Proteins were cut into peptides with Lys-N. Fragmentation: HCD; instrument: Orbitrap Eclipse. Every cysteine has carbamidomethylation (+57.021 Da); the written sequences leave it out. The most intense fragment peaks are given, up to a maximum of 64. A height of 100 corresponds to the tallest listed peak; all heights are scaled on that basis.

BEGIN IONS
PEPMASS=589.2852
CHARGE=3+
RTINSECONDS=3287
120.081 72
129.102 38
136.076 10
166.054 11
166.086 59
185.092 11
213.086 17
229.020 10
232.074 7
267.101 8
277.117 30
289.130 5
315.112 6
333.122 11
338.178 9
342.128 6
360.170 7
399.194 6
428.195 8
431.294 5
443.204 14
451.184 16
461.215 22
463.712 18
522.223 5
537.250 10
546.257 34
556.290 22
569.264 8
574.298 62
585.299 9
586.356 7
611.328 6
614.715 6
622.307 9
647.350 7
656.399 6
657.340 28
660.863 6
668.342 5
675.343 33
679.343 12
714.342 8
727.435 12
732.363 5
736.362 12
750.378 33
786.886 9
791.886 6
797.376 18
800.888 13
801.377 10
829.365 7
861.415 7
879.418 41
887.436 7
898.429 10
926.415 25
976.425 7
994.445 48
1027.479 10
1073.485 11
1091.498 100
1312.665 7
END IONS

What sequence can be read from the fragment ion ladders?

Taking the precursor at m/z 589.2852 with its charge of 3+, we get a neutral mass of 1764.834 Da.

y series, C-terminal end first, starting from the mass of water plus a proton (19.018):
y1 166.086: +147.068 = F
y 679.343: +513.257 = an open gap
y 750.378: +71.035 = A
y 879.418: +129.040 = E
y 994.445: +115.027 = D
y 1091.498: +97.053 = P
Subtract the last y ion from the whole peptide (MH+): 674.34 = an open gap

From a start of one proton (1.007), the b ions read from the N-terminal end:
b2 289.130: +288.123 = a gap that could be C(+57.02) + K
b3 360.170: +71.040 = A
b4 461.215: +101.045 = T
b5 574.298: +113.083 = L/I
b6 675.343: +101.045 = T
b8 887.436: +212.093 = a gap that could be D + P

Result: <gap 288.123>ATLTPDEA<gap 513.257>F, incomplete where a mass is shown. Each L may be isoleucine.

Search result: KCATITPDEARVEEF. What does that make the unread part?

KC(cam) accounts for the 288.123 gap (calc. 288.126).
RVEE accounts for the 513.257 gap (calc. 513.255).
Peptide mass: 1764.835 Da (calculated).

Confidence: 0.99
Annotated peaks:
- imm(F), 120.081
- y(1), 166.086
- int. PD-CO, 185.092
- int. PD, 213.086
- int. CA, 232.074
- y(2)-H2O, 277.117
- b(2), 289.130
- int. CAT-H2O, 315.112
- int. CAT, 333.122
- b(6) 2+, 338.178
- int. PDE, 342.128
- b(3), 360.170
- b(4)-H2O, 443.204
- b(4), 461.215
- y(9)-H2O 2+, 537.250
- y(9) 2+, 546.257
- b(5)-H2O, 556.290
- int. PDEAR, 569.264
- b(5), 574.298
- b(11) 2+, 622.307
- a(6), 647.350
- b(6)-H2O, 657.340
- b(6), 675.343
- y(5), 679.343
- y(6)-H2O, 732.363
- b(13) 2+, 736.362
- y(6), 750.378
- b(14)-H2O 2+, 791.886
- b(14) 2+, 800.888
- y(7)-H2O, 861.415
- y(7), 879.418
- b(8), 887.436
- y(8)-H2O, 976.425
- y(8), 994.445
- y(9)-H2O, 1073.485
- y(9), 1091.498
Likely co-fragmented peptide: KEITALAPSTM(ox) [z=2] - y(1) 166.054, y(2) 267.101, y(4) 451.184, y(5) 522.223, b(6) 656.399, b(7) 727.435